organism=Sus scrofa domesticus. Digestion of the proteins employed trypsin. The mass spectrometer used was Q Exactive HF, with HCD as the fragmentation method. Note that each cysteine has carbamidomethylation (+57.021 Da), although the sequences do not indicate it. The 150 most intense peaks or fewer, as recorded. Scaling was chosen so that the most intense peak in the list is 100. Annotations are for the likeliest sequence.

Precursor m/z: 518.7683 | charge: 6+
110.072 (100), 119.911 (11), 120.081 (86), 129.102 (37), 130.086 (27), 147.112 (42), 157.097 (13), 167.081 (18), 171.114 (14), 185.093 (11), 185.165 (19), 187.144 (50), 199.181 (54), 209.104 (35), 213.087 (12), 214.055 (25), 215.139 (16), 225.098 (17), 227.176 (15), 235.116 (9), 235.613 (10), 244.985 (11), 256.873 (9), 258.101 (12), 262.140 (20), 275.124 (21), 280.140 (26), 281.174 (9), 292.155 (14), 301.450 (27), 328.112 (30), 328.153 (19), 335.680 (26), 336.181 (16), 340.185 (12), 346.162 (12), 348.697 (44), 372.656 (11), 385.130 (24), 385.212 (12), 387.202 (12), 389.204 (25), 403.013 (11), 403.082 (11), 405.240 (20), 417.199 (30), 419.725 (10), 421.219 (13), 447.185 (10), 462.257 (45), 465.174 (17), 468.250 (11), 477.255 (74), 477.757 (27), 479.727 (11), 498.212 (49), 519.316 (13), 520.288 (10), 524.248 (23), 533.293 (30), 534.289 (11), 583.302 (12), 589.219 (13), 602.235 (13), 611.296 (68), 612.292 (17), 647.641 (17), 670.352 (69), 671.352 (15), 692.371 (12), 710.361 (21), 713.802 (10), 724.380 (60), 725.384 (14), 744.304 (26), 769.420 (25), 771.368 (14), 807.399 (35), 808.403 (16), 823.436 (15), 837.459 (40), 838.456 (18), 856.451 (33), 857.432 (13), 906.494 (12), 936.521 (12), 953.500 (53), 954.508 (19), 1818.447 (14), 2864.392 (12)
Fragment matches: 110.072 (Imm-H); 120.081 (Imm-F); 477.255 (y9²⁺); 670.352 (y6); 611.296 (b5); 724.380 (b6); 199.181 (a2); 953.500 (y9); 187.144 (internal TL-CO); 498.212 (internal LSHC); 462.257 (y4); 147.112 (y1); 837.459 (b7); 129.102 (y1-H2O); 209.104 (internal AH); 856.451 (y8); 328.112 (internal PDD); 417.199 (internal AAHH); 533.293 (y5); 477.757 (y9²⁺ iso1); 130.086 (y1-NH3); 335.680 (y6²⁺); 280.140 (internal AAH); 769.420 (y7); 385.130 (internal SHC); 275.124 (internal HH); 262.140 (y2); 954.508 (y9 iso1); 838.456 (b7 iso1); 167.081 (internal PS-H2O); 225.098 (internal SH); 465.174 (internal HPDD); 215.139 (internal TL); 336.181 (y6²⁺ iso1); 227.176 (b2); 671.352 (y6 iso1); 771.368 (y14²⁺); 725.384 (b6 iso1); 421.219 (internal PSVH); 157.097 (internal PS-CO); 385.212 (y7²⁺); 2864.392 (y26-NH3); 346.162 (internal AHH); 583.302 (a5); 213.087 (internal PD); 936.521 (b8); 468.250 (y9-H2O²⁺); 185.093 (internal PS); 419.725 (y8-H2O²⁺)
Interpretation: LLSHCLLVTLAAHHPDDFNPSVHASLDK (almost certain, 99%)
Mods: only the fixed ones; Calculated monoisotopic mass: 3106.5658 Da; Precursor mass error: +0.1 ppm; Intensity explained: 70%; Bond coverage: 14 of 27; Order not fixed by the main ion series: S3-C5, T9-H14, P15-N19, S25-L26